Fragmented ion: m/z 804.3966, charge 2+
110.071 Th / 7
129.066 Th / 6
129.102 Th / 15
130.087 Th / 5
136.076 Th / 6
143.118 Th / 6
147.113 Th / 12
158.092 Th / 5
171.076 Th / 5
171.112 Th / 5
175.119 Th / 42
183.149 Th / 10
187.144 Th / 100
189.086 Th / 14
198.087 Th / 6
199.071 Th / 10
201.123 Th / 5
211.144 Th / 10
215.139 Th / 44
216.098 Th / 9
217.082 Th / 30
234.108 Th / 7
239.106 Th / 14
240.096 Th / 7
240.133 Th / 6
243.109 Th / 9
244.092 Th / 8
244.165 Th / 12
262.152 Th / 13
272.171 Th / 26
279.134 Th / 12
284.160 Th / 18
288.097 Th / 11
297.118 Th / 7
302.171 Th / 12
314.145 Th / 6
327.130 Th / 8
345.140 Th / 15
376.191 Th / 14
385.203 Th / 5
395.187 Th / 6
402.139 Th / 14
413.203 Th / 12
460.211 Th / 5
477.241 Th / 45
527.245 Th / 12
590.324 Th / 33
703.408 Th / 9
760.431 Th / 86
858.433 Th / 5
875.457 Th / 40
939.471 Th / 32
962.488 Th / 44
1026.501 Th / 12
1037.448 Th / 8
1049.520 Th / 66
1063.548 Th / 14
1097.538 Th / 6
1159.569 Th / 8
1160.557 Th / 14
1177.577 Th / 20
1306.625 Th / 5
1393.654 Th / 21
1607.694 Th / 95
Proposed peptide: TLSEQSSN(deam)GIITNSR 99%
PTMs: deamidation on N8
Molecular formula: C64H110N20O28
Calculated mass: 1606.7798 Da
Measured neutral mass: 1606.779 Da
Order not shown by the fragments: T1-L2
Marked peaks:
110.071 Th / 7 = ?
129.066 Th / 6 = ?
129.102 Th / 15 = ?
130.087 Th / 5 = ?
136.076 Th / 6 = ?
143.118 Th / 6 = int. GI-CO
147.113 Th / 12 = ?
158.092 Th / 5 = y1-NH3
171.076 Th / 5 = ?
171.112 Th / 5 = int. GI
175.119 Th / 42 = y1
183.149 Th / 10 = ?
187.144 Th / 100 = a2
189.086 Th / 14 = int. SE-CO
198.087 Th / 6 = int. QS-H2O
199.071 Th / 10 = int. SE-H2O
201.123 Th / 5 = int. LS
211.144 Th / 10 = ?
215.139 Th / 44 = b2
216.098 Th / 9 = int. QS
217.082 Th / 30 = int. SE
234.108 Th / 7 = ?
239.106 Th / 14 = ?
240.096 Th / 7 = ?
240.133 Th / 6 = ?
243.109 Th / 9 = ?
244.092 Th / 8 = ?
244.165 Th / 12 = ?
262.152 Th / 13 = y2
272.171 Th / 26 = ?
279.134 Th / 12 = ?
284.160 Th / 18 = b3-H2O
288.097 Th / 11 = ?
297.118 Th / 7 = ?
302.171 Th / 12 = b3
314.145 Th / 6 = ?
327.130 Th / 8 = int. SEQ-H2O
345.140 Th / 15 = int. SEQ
376.191 Th / 14 = y3
385.203 Th / 5 = ?
395.187 Th / 6 = ?
402.139 Th / 14 = ?
413.203 Th / 12 = b4-H2O
460.211 Th / 5 = y4-NH3
477.241 Th / 45 = y4
527.245 Th / 12 = ?
590.324 Th / 33 = y5
703.408 Th / 9 = y6
760.431 Th / 86 = y7
858.433 Th / 5 = y8-NH3
875.457 Th / 40 = y8
939.471 Th / 32 = ?
962.488 Th / 44 = y9
1026.501 Th / 12 = ?
1037.448 Th / 8 = ?
1049.520 Th / 66 = y10
1063.548 Th / 14 = ?
1097.538 Th / 6 = ?
1159.569 Th / 8 = y11-H2O
1160.557 Th / 14 = y11-NH3
1177.577 Th / 20 = y11
1306.625 Th / 5 = y12
1393.654 Th / 21 = y13
1607.694 Th / 95 = ?

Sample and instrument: The study's record names Spodoptera frugiperda and Trichoplusia ni. Conditions of this sample: strain: Sf21; material: cells; extract: tryptic peptides, high pH reversed-phase prefractionated; method: MaxQuant Andromeda peak list, HCD FTMS. The protein sample was treated with trypsin for digestion. Multiply charged fragments may be listed at their singly charged m/z, since the data were charge-deconvoluted.